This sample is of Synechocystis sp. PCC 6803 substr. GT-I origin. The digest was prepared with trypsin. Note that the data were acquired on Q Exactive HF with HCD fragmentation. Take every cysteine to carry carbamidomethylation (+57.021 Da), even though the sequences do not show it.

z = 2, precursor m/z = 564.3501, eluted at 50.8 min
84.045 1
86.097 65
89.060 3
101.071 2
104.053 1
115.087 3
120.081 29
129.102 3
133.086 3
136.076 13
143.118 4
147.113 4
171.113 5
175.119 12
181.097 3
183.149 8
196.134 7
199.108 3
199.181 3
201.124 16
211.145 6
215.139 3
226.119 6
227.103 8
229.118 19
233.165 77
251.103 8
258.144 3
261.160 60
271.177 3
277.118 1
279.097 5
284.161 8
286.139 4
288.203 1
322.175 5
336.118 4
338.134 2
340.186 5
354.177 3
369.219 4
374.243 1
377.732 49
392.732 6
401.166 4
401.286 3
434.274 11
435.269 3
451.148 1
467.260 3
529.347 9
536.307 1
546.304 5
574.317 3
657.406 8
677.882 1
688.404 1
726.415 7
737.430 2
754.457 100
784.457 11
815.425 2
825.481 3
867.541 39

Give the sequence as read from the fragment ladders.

The precursor appears at m/z 564.3501 with charge 2+; its neutral mass is 1126.686 Da.

y series, read from the C-terminus, starting from water plus a proton (19.018):
y1 175.119: +156.101 = R
y2 288.203: +113.084 = L/I
y3 401.286: +113.083 = L/I
y4 529.347: +128.061 = Q
y5 657.406: +128.059 = Q
y6 754.457: +97.051 = P
y7 867.541: +113.084 = L/I
MH+ minus the last y ion: 260.15 = tentatively F + L/I, order unknown

b series | from N-terminus | start H+ (1.007):
b2 261.160: +260.153 = tentatively F + L/I, order unknown
b3 374.243: +113.083 = L/I

The steps fix [260.153]LPQQLLR, where a mass stands for residues that they leave open. I and L are not distinguished.

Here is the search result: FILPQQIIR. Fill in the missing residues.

The gap of 260.153 is FI, calculated 260.152.
Total: 1126.686 Da calculated, 1126.686 Da from the precursor.

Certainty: 99%
Ion assignments: 84.045 imm. Q-NH3, 86.097 imm. L/I, 101.071 imm. Q, 120.081 imm. F, 175.119 y1, 183.149 int(LP-CO), 211.145 int(LP), 226.119 int(PQ), 233.165 a2, 261.160 b2, 271.177 y2-NH3, 288.203 y2, 354.177 int(PQQ), 369.219 y6-NH3²⁺, 374.243 b3, 377.732 y6²⁺, 401.286 y3, 434.274 y7²⁺, 467.260 int(LPQQ), 529.347 y4, 657.406 y5, 737.430 y6-NH3, 754.457 y6, 867.541 y7